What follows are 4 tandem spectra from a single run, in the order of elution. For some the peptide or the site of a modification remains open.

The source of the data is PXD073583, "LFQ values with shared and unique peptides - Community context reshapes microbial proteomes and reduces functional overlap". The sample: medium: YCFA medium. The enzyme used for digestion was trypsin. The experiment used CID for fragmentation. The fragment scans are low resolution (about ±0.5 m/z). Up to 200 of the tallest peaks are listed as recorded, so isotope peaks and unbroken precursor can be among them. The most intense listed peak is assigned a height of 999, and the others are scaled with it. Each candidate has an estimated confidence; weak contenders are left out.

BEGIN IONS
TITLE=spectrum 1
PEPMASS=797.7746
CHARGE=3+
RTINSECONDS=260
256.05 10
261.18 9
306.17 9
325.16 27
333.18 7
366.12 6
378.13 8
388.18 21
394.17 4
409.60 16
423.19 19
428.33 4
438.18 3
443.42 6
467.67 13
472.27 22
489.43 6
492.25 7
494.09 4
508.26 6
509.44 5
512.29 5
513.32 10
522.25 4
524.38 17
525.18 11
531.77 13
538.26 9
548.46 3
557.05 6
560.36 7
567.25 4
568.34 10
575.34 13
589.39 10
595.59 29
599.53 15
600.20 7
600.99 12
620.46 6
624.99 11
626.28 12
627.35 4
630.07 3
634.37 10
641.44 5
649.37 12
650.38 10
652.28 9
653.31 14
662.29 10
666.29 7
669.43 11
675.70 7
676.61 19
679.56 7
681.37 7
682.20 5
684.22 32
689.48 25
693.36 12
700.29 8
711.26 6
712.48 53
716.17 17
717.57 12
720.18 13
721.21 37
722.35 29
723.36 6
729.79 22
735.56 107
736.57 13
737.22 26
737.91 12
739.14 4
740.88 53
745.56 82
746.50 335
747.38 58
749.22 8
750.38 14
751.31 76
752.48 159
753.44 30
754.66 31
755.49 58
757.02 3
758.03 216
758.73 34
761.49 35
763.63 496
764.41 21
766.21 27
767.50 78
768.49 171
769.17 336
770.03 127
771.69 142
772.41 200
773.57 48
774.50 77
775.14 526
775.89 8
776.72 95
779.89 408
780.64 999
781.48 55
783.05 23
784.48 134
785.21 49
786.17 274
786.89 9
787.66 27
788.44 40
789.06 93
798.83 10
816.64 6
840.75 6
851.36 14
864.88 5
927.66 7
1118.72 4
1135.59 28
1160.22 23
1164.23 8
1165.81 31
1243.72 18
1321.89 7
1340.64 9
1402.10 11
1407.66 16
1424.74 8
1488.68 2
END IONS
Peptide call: no peptide assigned

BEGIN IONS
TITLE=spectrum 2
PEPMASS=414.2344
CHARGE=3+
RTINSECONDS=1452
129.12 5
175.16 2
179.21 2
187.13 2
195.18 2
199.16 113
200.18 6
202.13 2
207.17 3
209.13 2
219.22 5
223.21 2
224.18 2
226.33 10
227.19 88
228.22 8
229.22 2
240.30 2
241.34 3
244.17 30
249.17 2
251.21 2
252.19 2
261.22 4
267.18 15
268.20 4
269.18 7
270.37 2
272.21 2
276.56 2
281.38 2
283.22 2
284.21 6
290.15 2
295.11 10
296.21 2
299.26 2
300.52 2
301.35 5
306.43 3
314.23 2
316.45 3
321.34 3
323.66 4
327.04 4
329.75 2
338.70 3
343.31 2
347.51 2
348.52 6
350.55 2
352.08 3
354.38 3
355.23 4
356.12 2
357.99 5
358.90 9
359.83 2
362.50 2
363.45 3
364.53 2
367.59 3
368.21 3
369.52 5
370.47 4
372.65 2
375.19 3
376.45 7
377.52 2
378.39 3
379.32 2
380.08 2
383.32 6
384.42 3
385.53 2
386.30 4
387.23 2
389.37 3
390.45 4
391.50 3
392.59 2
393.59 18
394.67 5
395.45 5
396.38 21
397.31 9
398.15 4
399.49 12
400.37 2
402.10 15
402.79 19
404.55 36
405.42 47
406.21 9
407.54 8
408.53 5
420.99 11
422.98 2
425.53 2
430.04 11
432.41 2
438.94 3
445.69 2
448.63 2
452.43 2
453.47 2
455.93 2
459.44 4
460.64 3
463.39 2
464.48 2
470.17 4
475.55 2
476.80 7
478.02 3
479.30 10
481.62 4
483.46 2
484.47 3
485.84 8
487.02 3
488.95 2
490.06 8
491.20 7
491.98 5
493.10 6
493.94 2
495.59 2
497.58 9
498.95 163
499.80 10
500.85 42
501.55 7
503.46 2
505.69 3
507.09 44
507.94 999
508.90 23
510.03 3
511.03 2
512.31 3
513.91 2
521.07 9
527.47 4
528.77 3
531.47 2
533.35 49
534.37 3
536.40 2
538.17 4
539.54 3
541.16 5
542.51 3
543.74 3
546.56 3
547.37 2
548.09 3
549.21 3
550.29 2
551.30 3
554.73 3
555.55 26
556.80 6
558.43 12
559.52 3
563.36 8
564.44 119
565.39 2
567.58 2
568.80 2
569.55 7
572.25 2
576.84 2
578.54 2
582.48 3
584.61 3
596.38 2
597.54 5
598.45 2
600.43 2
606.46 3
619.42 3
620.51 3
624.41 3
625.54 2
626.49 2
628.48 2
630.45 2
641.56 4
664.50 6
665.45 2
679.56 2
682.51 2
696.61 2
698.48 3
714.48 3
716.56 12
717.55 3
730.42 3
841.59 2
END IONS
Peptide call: LIRAM[Oxidation]IQDHK
Confidence in the match: low, 60%
Fragment annotation: 199.16 (a2), 227.19 (b2), 498.95 (y8-H2O^2+), 507.94 (y8^2+), 564.44 (y9^2+)

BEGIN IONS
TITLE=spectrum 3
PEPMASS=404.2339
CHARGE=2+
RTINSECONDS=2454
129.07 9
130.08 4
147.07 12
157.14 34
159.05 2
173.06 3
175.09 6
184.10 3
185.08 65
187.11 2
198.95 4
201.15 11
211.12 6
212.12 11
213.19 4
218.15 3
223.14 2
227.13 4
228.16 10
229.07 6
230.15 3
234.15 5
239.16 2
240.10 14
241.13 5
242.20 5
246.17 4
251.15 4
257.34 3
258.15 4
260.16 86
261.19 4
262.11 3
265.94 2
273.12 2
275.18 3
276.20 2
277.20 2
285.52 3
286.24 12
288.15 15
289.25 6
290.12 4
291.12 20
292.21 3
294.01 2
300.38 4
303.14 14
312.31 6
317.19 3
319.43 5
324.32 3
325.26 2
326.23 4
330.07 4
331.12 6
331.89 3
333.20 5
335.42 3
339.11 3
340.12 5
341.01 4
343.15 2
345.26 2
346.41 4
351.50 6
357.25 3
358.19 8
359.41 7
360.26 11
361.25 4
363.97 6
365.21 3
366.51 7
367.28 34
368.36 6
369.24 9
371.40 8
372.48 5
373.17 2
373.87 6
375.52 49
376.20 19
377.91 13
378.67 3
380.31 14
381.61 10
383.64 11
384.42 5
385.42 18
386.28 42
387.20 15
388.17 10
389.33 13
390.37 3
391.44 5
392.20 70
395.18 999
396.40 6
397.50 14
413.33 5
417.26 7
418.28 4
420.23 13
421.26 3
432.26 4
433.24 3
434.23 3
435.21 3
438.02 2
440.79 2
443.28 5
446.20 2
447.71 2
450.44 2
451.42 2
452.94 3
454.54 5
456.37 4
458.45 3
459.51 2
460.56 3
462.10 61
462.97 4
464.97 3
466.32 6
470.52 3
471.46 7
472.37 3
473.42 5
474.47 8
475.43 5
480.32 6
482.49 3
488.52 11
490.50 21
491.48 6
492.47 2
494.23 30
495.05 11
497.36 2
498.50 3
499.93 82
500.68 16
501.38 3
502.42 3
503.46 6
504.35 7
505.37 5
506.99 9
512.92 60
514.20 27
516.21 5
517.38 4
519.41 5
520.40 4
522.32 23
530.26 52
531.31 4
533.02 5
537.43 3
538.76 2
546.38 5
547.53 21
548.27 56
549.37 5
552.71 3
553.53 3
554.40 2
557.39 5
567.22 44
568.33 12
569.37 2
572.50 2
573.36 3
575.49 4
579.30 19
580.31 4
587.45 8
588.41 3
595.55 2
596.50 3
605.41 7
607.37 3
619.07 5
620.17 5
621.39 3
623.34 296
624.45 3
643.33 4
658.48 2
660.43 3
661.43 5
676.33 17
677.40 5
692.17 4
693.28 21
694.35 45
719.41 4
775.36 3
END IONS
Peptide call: LATFDIK
Confidence in the match: fairly high, 90%
Fragment annotation: 157.14 (a2), 185.08 (b2), 260.16 (y2), 395.18 (precursor-H2O^2+), 522.32 (y4), 530.26 (b5-H2O), 531.31 (b5-H2O isotope), 548.27 (b5), 549.37 (b5 isotope), 623.34 (y5), 624.45 (y5 isotope), 694.35 (y6)

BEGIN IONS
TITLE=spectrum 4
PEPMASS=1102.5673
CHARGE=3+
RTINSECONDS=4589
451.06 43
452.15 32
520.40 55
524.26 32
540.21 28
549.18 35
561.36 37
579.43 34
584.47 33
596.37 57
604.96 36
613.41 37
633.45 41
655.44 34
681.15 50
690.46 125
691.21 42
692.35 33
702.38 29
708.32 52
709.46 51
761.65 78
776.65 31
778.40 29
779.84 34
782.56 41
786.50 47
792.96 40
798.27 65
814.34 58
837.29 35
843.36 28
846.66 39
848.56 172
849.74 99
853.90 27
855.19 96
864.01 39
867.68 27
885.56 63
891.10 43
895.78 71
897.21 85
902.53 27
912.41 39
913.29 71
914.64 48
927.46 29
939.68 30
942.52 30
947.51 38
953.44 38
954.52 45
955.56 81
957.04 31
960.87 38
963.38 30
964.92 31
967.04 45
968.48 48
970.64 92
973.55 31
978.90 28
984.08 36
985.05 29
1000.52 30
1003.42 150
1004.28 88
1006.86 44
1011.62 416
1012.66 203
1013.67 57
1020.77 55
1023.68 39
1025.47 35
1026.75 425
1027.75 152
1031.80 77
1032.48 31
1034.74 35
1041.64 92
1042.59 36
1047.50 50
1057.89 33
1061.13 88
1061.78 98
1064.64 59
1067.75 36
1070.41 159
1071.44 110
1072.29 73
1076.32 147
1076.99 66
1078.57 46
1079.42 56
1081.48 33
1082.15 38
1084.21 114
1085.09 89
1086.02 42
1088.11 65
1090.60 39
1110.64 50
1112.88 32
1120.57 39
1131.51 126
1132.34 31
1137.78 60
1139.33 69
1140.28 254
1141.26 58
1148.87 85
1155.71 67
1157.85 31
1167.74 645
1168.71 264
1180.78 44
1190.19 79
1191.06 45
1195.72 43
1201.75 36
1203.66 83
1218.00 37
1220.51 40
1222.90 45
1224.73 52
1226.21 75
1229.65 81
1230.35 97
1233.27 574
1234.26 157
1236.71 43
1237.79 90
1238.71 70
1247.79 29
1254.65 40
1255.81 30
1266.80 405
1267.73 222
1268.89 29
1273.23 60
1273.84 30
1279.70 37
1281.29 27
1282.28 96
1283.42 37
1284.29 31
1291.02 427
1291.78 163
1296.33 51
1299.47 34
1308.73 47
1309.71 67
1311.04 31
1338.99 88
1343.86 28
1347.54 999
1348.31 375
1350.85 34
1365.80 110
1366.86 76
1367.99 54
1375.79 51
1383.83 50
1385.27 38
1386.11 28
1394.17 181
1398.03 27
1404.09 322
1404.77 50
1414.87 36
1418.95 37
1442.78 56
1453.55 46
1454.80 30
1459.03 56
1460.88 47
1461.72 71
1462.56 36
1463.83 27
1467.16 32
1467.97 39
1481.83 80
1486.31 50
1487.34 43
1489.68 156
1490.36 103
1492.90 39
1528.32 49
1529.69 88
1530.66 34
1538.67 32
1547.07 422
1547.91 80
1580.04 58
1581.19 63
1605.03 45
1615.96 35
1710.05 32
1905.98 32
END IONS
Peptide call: unknown